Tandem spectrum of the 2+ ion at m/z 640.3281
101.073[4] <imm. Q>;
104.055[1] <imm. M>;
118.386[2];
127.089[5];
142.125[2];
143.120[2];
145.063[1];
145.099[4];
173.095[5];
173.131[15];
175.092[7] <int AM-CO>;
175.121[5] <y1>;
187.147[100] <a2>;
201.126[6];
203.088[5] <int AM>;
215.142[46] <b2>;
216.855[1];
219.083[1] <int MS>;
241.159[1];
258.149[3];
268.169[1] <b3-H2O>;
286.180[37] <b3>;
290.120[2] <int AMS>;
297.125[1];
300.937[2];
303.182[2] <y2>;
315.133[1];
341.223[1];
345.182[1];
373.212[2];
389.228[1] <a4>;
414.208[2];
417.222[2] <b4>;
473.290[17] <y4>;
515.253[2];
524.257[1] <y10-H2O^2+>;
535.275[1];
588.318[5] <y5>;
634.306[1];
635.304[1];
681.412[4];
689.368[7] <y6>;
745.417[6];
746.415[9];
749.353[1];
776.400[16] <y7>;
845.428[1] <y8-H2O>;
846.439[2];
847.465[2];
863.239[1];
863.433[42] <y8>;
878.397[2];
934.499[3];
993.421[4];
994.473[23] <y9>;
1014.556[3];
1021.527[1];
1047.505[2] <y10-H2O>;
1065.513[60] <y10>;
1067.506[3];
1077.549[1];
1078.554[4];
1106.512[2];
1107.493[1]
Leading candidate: TIAMSSTDGLQR
Assignment confidence: high
Precursor error: +13.9 ppm; Backbone bonds with an ion: 9 of 11; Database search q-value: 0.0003; Taxon: Brochothrix thermosphacta; Precursor neutral mass: 1278.642 Da
Looks chimeric with: SLGSSTPINM[+15.9949]VR (2+), giving b2 201.126, b3 258.149, b4 345.182, y4 535.275, y6 745.417, y10 1077.549

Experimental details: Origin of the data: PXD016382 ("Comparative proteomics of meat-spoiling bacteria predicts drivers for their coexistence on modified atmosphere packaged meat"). Recorded for this sample: material: bacterial cells; medium: meat simulation medium; time: exponential growth phase. The digesting enzyme was trypsin. The measurements used Q Exactive HF-X as the mass spectrometer and HCD for fragmentation.